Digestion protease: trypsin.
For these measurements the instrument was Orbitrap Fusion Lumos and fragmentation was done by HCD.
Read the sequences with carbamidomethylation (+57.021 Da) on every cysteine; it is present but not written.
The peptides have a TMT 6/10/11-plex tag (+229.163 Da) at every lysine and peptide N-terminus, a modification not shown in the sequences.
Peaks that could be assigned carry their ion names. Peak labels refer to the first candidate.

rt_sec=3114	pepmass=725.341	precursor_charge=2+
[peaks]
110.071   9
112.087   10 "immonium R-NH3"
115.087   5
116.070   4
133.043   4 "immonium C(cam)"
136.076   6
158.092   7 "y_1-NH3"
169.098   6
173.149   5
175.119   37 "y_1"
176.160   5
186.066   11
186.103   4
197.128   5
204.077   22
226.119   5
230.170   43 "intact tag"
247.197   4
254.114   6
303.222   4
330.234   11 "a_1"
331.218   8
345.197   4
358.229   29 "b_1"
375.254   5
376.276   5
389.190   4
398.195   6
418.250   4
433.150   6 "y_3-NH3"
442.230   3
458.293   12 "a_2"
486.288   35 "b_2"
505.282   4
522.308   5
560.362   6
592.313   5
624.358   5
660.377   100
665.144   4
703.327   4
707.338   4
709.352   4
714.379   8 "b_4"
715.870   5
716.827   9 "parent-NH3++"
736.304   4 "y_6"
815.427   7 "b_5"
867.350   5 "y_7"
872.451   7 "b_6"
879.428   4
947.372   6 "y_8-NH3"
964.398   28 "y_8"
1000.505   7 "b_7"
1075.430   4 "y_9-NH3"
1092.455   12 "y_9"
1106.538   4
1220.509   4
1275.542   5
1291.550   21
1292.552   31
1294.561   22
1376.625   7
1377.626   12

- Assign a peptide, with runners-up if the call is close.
  QQPMTGQCDR (99%)

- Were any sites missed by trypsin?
  Zero missed sites.

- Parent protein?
  Nitrogen assimilation regulatory protein (Synpcc7942_1527, Q31N12), residues 63 to 72.

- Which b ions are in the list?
  b1, b2, b4, b5, b6 and b7.

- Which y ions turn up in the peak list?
  y1, y6, y7, y8 and y9.